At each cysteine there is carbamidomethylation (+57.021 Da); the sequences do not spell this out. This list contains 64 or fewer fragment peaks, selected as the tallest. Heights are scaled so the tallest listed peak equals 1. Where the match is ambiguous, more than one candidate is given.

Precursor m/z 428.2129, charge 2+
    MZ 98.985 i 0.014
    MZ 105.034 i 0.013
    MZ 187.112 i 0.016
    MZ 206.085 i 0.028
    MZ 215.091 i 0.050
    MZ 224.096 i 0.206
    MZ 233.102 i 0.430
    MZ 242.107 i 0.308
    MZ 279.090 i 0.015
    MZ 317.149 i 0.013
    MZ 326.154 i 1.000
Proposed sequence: RSFCTGK (prob. 0.60)
Explained peaks: no assignments

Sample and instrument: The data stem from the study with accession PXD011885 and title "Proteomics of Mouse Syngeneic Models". Organism of origin: Mus musculus. Recorded for this sample: strain: F9; tumor type: teratocarcinoma; extract: membrane-enriched fraction. Enzyme used for proteolysis: trypsin. Setup: Q Exactive, HCD.